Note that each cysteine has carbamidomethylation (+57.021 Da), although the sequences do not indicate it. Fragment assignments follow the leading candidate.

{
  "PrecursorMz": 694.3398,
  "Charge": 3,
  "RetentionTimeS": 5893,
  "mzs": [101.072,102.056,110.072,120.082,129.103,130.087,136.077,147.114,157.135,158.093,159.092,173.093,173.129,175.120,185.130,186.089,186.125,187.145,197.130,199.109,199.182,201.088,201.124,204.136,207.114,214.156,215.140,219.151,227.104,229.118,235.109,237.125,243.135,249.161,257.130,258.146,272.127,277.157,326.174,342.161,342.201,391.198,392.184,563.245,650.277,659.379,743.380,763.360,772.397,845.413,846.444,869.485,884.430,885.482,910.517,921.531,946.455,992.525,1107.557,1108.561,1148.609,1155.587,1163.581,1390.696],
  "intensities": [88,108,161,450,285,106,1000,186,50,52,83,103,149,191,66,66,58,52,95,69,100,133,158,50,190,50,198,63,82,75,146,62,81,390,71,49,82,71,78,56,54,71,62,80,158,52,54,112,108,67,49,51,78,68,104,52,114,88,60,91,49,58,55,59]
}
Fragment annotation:
ion	m/z
y1	175.12
y3	391.20
y5	563.25
y6	650.28
y7	763.36
b7	884.43
b10	1155.59
y1-NH3	158.09
LSG internal	258.15
immonium Q	101.07
immonium E	102.06
immonium H	110.07
immonium Y	136.08
Interpretation: VQHIYNEVATYLSGDTDR
Match confidence: fairly high
Mods: none | Formula: C90H137N25O32 | Calculated monoisotopic mass: 2079.9861 Da | Precursor error: +5.5 ppm | Explained intensity: 30% | Bond coverage: 7 of 17 | Taxon: Candida albicans | Order taken from the database: V1-E7, V8-T10, G14-D15, T16-D17

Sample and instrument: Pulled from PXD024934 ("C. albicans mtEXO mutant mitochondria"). Sample from Candida albicans. Conditions of this sample: material: isolated mitochondria; extract: FASP trypsin digest. The proteins had been digested by trypsin. Data were collected with HCD fragmentation on LTQ Orbitrap Elite.